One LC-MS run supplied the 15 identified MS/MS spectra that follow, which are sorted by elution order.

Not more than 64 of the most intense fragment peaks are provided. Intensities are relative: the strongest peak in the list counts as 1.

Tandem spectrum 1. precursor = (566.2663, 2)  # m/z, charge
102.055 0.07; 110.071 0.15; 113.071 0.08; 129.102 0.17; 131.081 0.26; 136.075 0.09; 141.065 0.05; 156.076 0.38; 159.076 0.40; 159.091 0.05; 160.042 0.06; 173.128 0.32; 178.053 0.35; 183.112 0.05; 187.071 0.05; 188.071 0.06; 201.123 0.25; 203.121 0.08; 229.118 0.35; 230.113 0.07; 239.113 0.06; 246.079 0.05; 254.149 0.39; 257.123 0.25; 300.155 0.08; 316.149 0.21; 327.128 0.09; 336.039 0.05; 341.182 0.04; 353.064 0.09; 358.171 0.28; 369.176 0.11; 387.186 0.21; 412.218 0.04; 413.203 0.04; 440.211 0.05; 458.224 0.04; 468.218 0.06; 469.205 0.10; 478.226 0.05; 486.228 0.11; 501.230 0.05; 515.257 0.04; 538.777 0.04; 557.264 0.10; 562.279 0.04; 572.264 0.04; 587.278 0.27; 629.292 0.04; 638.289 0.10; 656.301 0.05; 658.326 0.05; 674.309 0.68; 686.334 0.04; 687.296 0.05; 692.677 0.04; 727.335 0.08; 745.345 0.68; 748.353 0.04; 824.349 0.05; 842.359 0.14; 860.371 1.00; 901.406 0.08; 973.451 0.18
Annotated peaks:
Imm-H 110.071
a2 131.081
b2-H2O 141.065
y1 156.076
b2 159.076
internal SL-CO 173.128
internal SL-H2O 183.112
internal DA 187.071
internal SL 201.123
internal LD 229.118
internal TQ 230.113
y2-H2O 239.113
b3-H2O 254.149
y2 257.123
internal LDA 300.155
internal SLD 316.149
y3 358.171
b4-H2O 369.176
b4 387.186
b5-H2O 440.211
b5 458.224
y4-H2O 468.218
y4-NH3 469.205
y9-H2O 2+ 478.226
y4 486.228
p-H2O 2+ 557.264
y5 587.278
y6-H2O 656.301
y6 674.309
y7-H2O 727.335
y7 745.345
y8-H2O 842.359
y8 860.371
y9 973.451
ID: ASLDASTQTTH (confidence 99%)

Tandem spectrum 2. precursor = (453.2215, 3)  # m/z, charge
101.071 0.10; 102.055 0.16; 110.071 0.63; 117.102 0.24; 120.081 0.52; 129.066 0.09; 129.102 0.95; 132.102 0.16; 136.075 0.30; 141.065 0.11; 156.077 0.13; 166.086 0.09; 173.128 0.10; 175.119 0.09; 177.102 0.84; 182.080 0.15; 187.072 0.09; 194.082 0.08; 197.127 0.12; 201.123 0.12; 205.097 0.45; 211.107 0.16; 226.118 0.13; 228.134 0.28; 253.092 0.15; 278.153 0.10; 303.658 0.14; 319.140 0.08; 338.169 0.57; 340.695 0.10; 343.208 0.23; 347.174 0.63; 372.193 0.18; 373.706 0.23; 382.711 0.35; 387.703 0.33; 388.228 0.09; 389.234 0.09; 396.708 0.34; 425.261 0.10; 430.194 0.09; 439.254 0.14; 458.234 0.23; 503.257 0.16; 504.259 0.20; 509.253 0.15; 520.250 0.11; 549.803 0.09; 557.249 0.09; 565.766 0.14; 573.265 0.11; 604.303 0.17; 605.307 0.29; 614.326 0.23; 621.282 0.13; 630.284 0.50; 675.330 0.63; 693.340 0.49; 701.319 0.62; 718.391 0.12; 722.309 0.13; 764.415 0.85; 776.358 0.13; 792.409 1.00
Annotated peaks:
Imm-Q 101.071
Imm-H 110.071
b2-NH3 211.107
b2 228.134
y2 278.153
y7 2+ 430.194
y4 520.250
y10-NH3 2+ 557.249
y10 2+ 565.766
y11-NH3 2+ 621.282
y6 722.309
ID: VQISAHSDQNKM (confidence 90%)

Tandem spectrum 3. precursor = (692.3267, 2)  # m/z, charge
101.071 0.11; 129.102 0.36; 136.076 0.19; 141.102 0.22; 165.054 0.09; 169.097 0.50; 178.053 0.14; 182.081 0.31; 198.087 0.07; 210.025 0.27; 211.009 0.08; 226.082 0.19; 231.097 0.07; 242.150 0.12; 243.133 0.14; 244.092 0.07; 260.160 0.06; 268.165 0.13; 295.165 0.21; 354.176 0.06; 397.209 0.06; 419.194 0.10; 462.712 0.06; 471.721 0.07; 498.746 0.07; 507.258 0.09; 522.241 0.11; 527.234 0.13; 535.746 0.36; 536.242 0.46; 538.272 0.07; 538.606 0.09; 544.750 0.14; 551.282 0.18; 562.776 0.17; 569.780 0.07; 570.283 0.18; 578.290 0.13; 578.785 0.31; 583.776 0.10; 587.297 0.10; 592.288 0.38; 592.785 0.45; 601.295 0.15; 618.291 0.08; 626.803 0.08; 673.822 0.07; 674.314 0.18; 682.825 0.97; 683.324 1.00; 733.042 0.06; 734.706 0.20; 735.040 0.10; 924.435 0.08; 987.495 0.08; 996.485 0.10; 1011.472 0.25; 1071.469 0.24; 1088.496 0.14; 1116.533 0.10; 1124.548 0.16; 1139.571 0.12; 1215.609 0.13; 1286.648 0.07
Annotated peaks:
a1 101.071
Imm-Y 136.076
y1 182.081
b2-H2O 226.082
internal ET 231.097
internal EL 243.133
b2 244.092
y2 295.165
b3-H2O 354.176
b8-NH3 2+ 471.721
b9-H2O 2+ 535.746
b9-NH3 2+ 536.242
b9 2+ 544.750
y9 2+ 570.283
b10-H2O 2+ 592.288
b10-NH3 2+ 592.785
b10 2+ 601.295
p-H2O 2+ 682.825
p-NH3 2+ 683.324
y7 924.435
y8 1011.472
b9-NH3 1071.469
b9 1088.496
y9 1139.571
ID: QDKSNRETELY isolated at M+1 (confidence 90%)

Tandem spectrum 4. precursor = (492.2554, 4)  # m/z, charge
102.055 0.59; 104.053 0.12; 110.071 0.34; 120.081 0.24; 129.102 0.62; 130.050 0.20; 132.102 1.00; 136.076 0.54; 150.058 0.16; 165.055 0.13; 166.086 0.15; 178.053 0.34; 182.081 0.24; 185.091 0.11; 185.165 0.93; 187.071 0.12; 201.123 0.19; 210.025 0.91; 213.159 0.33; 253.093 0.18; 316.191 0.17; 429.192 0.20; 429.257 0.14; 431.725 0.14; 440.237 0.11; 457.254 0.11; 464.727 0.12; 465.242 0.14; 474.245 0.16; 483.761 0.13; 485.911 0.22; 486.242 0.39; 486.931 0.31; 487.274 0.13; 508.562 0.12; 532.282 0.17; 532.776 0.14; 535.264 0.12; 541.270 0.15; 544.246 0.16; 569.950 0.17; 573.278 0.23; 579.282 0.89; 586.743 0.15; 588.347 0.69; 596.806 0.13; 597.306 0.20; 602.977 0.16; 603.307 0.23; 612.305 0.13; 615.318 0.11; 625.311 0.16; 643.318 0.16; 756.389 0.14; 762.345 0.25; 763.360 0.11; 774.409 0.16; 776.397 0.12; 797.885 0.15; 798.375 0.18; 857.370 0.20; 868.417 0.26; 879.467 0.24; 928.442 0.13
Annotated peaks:
Imm-E 102.055
Imm-H 110.071
y1 132.102
a2 185.165
b2 213.159
b8-NH3 2+ 431.725
b8 2+ 440.237
internal SRNV 457.254
b4 465.242
b10 2+ 532.282
y10-H2O 2+ 535.264
b15 3+ 541.270
b16 3+ 579.282
y5 588.347
b11 2+ 596.806
b17 3+ 612.305
b12 2+ 625.311
y7 774.409
b16 2+ 868.417
b8 879.467
ID: VIDHTKGQPSEGESRNVL (confidence 99%)

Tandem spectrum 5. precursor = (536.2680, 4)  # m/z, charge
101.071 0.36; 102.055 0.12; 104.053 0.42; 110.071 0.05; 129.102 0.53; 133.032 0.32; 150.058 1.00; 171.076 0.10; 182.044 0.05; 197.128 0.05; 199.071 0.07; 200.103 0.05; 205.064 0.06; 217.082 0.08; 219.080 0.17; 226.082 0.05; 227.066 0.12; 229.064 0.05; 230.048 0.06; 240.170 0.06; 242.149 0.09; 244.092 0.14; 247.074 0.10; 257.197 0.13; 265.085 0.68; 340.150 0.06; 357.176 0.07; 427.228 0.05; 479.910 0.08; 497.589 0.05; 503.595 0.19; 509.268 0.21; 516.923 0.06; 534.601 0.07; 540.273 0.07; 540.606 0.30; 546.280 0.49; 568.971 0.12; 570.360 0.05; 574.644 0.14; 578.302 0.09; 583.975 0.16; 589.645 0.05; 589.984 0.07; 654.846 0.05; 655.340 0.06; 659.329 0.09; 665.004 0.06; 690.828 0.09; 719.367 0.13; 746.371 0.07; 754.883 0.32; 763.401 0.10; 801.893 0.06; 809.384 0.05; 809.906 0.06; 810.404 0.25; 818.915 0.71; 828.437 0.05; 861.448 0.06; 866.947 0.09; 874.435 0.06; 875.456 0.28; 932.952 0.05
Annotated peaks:
Imm-Q 101.071
Imm-E 102.055
Imm-M 104.053
Imm-H 110.071
b2 2+ 129.102
y1 150.058
internal AQ 200.103
b2-NH3 240.170
internal QI 242.149
internal QD 244.092
y2-H2O 247.074
b2 257.197
y2 265.085
internal IQD 357.176
b12 3+ 479.910
b13 3+ 503.595
b14 3+ 546.280
b5 570.360
b15 3+ 583.975
b11 2+ 654.846
b17 3+ 665.004
b12 2+ 719.367
b13-NH3 2+ 746.371
b13 2+ 754.883
b14-H2O 2+ 809.906
b14-NH3 2+ 810.404
b14 2+ 818.915
b7 828.437
b15-NH3 2+ 866.947
b15 2+ 875.456
ID: KKALEEETKNHEAQIQDM (confidence 99%)

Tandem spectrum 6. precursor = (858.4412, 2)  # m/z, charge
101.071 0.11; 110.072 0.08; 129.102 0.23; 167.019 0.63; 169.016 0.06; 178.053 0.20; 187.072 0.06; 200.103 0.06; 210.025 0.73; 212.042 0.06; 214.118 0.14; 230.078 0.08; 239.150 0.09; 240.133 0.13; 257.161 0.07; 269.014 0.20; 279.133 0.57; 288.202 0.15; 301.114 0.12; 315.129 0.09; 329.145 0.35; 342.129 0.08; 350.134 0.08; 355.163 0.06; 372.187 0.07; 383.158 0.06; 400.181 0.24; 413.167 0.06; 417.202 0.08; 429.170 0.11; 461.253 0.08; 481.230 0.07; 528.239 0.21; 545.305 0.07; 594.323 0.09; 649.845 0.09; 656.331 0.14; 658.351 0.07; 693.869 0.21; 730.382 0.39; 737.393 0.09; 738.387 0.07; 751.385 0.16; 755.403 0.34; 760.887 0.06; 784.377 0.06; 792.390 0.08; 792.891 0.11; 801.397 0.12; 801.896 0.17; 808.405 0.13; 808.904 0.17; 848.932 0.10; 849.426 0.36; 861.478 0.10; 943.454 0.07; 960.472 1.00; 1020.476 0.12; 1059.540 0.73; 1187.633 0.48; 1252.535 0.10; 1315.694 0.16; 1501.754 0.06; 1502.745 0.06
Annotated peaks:
Imm-Q 101.071
internal DA 187.072
internal AQ 200.103
b2 214.118
internal ND 230.078
internal QK 257.161
y2 288.202
internal NDA 301.114
internal DAQ 315.129
b3 329.145
a4 372.187
b4-NH3 383.158
b4 400.181
internal NDAQ 429.170
b5 528.239
y4 545.305
y10 2+ 594.323
b6 656.331
y11 2+ 658.351
y12 2+ 693.869
y6 730.382
b7-H2O 737.393
y13 2+ 751.385
b7 755.403
b14 2+ 792.390
b14 2+ M+1 792.891
y14 2+ 808.405
y14 2+ M+1 808.904
p-H2O 2+ 848.932
p-NH3 2+ 849.426
y8-NH3 943.454
y8 960.472
y9 1059.540
y10 1187.633
y11 1315.694
y13 1501.754
y13 M+1 1502.745
ID: VNDAQKVTEGQQERL isolated at M+1 (confidence 99%)

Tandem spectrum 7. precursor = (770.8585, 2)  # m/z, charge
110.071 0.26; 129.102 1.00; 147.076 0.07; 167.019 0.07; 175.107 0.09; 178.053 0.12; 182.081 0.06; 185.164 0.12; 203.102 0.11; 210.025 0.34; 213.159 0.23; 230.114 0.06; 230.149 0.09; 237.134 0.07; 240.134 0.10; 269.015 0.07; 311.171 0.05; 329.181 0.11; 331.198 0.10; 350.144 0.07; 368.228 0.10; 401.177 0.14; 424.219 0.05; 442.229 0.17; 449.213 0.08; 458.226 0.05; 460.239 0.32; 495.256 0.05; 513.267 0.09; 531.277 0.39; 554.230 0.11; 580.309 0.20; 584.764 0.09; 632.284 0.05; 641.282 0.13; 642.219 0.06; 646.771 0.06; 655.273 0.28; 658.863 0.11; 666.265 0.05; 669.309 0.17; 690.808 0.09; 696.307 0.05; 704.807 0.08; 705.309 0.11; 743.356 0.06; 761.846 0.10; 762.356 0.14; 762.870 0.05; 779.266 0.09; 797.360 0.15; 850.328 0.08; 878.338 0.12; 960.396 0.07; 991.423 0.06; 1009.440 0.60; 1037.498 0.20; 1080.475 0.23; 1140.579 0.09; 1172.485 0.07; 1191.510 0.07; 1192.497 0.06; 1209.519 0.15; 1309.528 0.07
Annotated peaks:
Imm-H 110.071
a2 175.107
b2 203.102
y2-H2O 213.159
internal TK 230.149
internal HV 237.134
internal KEA-H2O 311.171
internal KEA 329.181
b3 331.198
internal PDH 350.144
y3 368.228
b4-H2O 442.229
internal PDHV 449.213
b4 460.239
b5-H2O 513.267
b5 531.277
y5 580.309
internal PDGC(cam)PD 642.219
b12 2+ 655.273
y12 2+ 669.309
b13 2+ 704.807
b13 2+ M+1 705.309
b7 743.356
p-NH3 2+ 761.846
y7 797.360
y9-H2O 991.423
y9 1009.440
y10 1080.475
b11 1172.485
y11-H2O 1191.510
y11 1209.519
ID: TTKEAPDGC(cam)PDHVL isolated at M+1 (confidence 99%)

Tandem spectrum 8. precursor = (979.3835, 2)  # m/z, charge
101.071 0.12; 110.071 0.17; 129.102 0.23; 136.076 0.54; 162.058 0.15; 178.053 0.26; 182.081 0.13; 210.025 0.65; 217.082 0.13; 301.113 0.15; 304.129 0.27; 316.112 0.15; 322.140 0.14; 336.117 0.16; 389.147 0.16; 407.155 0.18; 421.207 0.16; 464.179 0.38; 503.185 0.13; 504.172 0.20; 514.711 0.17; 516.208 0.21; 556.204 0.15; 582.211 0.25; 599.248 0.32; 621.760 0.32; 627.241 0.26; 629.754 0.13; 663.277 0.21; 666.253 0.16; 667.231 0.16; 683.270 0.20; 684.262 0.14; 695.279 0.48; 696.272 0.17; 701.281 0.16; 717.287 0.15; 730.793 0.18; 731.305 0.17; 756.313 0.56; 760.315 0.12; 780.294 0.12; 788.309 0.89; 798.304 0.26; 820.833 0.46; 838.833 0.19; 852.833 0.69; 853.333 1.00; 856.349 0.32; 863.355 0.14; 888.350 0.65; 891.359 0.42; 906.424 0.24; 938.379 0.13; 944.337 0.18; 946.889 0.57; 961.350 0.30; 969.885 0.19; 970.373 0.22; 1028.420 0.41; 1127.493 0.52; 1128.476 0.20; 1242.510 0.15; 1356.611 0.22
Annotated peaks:
Imm-H 110.071
Imm-Y 136.076
y1 182.081
b2 217.082
internal EAD 316.112
b9 2+ 514.711
b11 2+ 621.760
b12 2+ 695.279
b13 2+ 730.793
b7 760.315
b14 2+ 788.309
b15 2+ 852.833
b15 2+ M+1 853.333
b16 2+ 888.350
b8 891.359
p-CH4SO 2+ 946.889
p-H2O 2+ 969.885
p-NH3 2+ 970.373
b9 1028.420
b10 1127.493
b11 1242.510
ID: SEADRNSMHVDM(ox)ADEAY isolated at M+1 (confidence 90%)

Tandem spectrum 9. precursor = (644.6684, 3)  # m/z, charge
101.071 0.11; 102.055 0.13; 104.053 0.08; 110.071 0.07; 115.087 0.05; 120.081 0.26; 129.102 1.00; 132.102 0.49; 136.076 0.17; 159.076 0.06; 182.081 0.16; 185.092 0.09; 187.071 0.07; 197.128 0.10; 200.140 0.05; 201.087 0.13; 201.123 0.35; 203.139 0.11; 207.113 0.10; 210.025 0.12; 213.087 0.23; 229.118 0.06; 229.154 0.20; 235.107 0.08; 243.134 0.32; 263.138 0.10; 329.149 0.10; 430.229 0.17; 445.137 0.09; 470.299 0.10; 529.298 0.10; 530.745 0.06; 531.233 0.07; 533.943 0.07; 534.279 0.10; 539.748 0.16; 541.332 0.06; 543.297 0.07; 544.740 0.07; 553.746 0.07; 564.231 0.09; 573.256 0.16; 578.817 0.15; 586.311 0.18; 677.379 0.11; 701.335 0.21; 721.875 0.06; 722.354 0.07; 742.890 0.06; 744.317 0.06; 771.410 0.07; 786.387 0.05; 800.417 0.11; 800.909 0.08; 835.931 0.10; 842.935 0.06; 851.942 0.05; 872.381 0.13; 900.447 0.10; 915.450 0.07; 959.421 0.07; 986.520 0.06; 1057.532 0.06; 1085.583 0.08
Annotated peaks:
Imm-Q 101.071
Imm-E 102.055
Imm-M 104.053
y1 132.102
a2 201.123
b2 229.118
y2-H2O 243.134
b4 470.299
y9-NH3 2+ 530.745
b5 541.332
b13 2+ 677.379
y14-H2O 2+ 722.354
b14 2+ 742.890
b15 2+ 800.417
b16 2+ 835.931
y16-H2O 2+ 842.935
y16 2+ 851.942
b17 2+ 900.447
ID: DIKIAKGGADKQQMDAEL isolated at M+1 (confidence 90%)

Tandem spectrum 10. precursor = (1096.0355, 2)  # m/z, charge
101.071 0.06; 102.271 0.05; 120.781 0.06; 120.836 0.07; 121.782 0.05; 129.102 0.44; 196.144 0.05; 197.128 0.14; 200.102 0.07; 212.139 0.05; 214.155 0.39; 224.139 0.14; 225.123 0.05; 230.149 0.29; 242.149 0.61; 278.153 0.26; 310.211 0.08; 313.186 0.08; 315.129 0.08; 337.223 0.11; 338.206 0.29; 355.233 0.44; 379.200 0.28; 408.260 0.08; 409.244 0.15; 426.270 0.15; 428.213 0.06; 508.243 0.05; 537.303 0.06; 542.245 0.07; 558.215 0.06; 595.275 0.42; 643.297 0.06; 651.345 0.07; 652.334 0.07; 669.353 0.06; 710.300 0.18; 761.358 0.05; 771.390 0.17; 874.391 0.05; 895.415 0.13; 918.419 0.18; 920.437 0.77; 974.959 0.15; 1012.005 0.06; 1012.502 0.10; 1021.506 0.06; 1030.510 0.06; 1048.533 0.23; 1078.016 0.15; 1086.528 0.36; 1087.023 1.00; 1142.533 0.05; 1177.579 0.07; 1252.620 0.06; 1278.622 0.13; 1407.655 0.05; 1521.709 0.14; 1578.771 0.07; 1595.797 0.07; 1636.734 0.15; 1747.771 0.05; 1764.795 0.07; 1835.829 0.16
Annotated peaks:
a1 101.071
internal AQ 200.102
internal TK-H2O 212.139
a2 214.155
b2-H2O 224.139
b2-NH3 225.123
internal TK 230.149
b2 242.149
y2 278.153
internal IAQ 313.186
internal AQD 315.129
b3-H2O 337.223
b3-NH3 338.206
b3 355.233
y3 379.200
b4-H2O 408.260
b4-NH3 409.244
b4 426.270
internal IAQD 428.213
y4 508.243
b5-NH3 537.303
internal PIDSE 542.245
y5 595.275
b6-H2O 651.345
b6-NH3 652.334
b6 669.353
y6 710.300
y13 2+ 761.358
y15-NH3 2+ 874.391
b8-NH3 895.415
y16 2+ 918.419
y8 920.437
y17 2+ 974.959
b18-H2O 2+ 1012.005
b18-NH3 2+ 1012.502
y9 1048.533
p-H2O 2+ 1086.528
p-NH3 2+ 1087.023
b10 1142.533
y10 1177.579
b11-H2O 1252.620
y11 1278.622
y12 1407.655
y13 1521.709
b14-NH3 1578.771
b14 1595.797
y14 1636.734
y15-NH3 1747.771
y15 1764.795
y16 1835.829
ID: QLIAQDNETEKPIDSETKM isolated at M+1 (confidence 99%)

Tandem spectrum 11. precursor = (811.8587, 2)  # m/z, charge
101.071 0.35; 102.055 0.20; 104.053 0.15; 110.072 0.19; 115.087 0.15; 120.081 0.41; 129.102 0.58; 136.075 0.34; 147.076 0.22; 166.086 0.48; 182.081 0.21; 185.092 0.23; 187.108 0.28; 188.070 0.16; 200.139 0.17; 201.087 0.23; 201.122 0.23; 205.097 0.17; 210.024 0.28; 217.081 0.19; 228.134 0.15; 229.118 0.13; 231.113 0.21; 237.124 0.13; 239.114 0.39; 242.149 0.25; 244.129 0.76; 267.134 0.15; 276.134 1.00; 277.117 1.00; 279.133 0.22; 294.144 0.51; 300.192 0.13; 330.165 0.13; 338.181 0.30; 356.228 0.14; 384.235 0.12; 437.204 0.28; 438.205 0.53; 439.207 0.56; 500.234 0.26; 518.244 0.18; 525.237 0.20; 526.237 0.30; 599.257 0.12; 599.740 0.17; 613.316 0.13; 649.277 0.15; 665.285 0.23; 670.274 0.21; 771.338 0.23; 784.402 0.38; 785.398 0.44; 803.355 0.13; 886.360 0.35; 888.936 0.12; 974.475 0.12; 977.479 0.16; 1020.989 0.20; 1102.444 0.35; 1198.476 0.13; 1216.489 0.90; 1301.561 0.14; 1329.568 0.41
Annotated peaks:
Imm-Q 101.071
Imm-H 110.072
Imm-F 120.081
y1 166.086
b2 239.114
y2-H2O 276.134
y2-NH3 277.117
y2 294.144
b3 338.181
b5 599.257
b11-H2O 2+ 599.740
b12 2+ 665.285
b7 771.338
b8 886.360
b10 1102.444
b11-H2O 1198.476
b11 1216.489
b12 1329.568
ID: THVTC(cam)ATDTN(deam)NIQF (confidence 95%)

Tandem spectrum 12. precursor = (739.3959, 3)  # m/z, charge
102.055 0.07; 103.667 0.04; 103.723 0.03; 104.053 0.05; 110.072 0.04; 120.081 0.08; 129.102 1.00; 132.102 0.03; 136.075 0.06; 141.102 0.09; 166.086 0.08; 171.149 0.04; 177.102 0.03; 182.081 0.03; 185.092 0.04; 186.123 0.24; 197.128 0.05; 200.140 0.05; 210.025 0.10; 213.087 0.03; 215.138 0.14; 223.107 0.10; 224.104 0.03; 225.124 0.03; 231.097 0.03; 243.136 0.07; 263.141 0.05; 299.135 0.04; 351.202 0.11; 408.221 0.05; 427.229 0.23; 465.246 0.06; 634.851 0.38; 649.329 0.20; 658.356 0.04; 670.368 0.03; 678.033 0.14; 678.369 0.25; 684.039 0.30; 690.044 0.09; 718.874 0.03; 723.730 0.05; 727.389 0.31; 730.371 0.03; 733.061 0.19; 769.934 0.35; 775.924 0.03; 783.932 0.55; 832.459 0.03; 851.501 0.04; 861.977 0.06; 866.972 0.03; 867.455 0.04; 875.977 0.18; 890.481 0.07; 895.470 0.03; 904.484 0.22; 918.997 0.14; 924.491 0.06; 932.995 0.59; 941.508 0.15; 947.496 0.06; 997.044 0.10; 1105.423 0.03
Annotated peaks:
Imm-E 102.055
Imm-F 120.081
y1 166.086
internal PS 185.092
internal GK 186.123
a2 215.138
y2 223.107
b2-H2O 225.124
b2 243.136
internal PSGG 299.135
y3 351.202
y4 408.221
internal PSGGK 427.229
y5 465.246
b11 2+ 634.851
y7 649.329
y19 3+ 658.356
b12 2+ 670.368
b13-NH3 2+ 718.874
b13 2+ 727.389
p-H2O 3+ 733.061
b14 2+ 783.932
b15 2+ 832.459
b7-NH3 851.501
b16-H2O 2+ 866.972
b16-NH3 2+ 867.455
b16 2+ 875.977
b17 2+ 904.484
b18 2+ 932.995
y10 947.496
b19 2+ 997.044
ID: IEISRRIPSTDANLPSGGKGF isolated at M+1 (confidence 99%)

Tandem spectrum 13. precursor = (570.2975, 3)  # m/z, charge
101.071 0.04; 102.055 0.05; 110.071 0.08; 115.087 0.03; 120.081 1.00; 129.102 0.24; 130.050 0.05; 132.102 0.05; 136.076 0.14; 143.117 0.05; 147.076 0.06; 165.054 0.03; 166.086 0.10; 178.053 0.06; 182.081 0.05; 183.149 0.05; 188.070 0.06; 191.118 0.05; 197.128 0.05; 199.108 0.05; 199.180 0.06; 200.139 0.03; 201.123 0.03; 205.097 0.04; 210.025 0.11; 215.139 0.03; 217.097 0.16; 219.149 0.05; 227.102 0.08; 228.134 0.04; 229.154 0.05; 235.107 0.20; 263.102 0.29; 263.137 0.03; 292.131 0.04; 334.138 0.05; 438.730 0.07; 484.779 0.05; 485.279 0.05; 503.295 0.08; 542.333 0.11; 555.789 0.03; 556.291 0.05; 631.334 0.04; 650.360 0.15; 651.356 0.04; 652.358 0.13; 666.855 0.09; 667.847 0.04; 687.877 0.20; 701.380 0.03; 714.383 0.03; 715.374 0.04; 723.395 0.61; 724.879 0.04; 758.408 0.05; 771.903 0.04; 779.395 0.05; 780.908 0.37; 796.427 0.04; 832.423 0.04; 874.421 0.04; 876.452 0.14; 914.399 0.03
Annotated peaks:
Imm-Q 101.071
Imm-E 102.055
Imm-F 120.081
y1 132.102
internal LT-H2O 197.128
internal TP 199.108
internal LT 215.139
internal PE 227.102
a2 235.107
b2 263.102
b3 334.138
y7 2+ 438.730
y4-H2O 485.279
y4 503.295
y5 650.360
y11 2+ 652.358
y12 2+ 687.877
y13-H2O 2+ 714.383
y13 2+ 723.395
y14-H2O 2+ 771.903
y6 779.395
y14 2+ 780.908
b8 832.423
y7 876.452
ID: FDAAGRLTPEFSQRL isolated at M+1 (confidence 99%)

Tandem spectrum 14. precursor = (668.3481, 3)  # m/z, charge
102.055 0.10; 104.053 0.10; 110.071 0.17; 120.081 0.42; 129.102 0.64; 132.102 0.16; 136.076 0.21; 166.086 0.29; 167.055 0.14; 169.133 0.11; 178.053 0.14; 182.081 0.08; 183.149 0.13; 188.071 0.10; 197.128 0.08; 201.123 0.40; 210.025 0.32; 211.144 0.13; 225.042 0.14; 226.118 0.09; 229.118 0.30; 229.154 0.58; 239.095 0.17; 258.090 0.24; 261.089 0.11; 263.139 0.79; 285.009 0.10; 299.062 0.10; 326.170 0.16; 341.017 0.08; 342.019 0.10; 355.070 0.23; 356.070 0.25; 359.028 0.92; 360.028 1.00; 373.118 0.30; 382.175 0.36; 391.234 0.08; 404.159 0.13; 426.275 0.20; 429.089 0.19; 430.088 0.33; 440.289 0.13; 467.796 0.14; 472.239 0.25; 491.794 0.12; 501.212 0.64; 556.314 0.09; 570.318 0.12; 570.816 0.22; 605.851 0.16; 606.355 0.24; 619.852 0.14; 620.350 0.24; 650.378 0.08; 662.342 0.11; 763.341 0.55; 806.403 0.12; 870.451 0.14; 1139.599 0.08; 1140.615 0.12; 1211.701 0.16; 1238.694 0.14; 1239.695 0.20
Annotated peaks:
Imm-E 102.055
Imm-M 104.053
Imm-F 120.081
y1 166.086
a2 201.123
b2 229.118
y2 263.139
internal EVP 326.170
internal PC(cam)D 373.118
y6 2+ 382.175
y3 391.234
internal C(cam)DK 404.159
internal PC(cam)DK 501.212
b10 2+ 570.318
b10 2+ M+1 570.816
b11 2+ 619.852
b11 2+ M+1 620.350
y6 763.341
b11 1238.694
b11 M+1 1239.695
ID: DLLRKGPVMEVPC(cam)DKPF isolated at M+2 (confidence 90%)

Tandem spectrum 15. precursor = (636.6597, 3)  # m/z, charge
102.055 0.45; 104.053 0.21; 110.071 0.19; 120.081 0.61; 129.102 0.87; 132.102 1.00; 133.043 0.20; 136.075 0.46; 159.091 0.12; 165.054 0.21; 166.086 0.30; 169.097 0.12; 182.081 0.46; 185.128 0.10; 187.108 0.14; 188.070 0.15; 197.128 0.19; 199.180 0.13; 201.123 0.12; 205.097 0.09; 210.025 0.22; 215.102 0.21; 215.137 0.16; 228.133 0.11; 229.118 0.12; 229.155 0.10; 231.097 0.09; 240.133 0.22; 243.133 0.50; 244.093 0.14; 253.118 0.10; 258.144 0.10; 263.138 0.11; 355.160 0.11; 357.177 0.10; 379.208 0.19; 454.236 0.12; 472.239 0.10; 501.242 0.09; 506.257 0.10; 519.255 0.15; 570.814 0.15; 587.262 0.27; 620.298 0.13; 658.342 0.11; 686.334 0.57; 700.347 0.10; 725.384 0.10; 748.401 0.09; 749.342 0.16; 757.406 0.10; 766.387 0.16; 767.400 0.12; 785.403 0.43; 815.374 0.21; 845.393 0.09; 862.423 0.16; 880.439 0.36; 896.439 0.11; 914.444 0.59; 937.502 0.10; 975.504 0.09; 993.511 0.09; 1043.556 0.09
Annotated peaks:
Imm-E 102.055
Imm-F 120.081
y1 132.102
a2 187.108
internal VE-CO 201.123
b2 215.102
internal IN 228.133
internal VE 229.118
internal TE 231.097
internal EK-H2O 240.133
y2-H2O 243.133
internal NE 244.093
internal EK 258.144
internal EIN 357.177
b4 472.239
internal EKFT 506.257
internal NEKF 519.255
b5 587.262
a6 658.342
b6 686.334
a7 757.406
b7 785.403
y7-H2O 862.423
y7 880.439
b8-H2O 896.439
b8 914.444
y8-H2O 975.504
ID: VDEKDVVEINEKFTEL isolated at M+1 (confidence 99%)

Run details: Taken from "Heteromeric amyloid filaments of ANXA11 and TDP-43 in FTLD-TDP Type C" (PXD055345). The sample material stems from Homo sapiens. Digest: chymotrypsin. Acquisition details: instrument Q Exactive Plus, fragmentation HCD.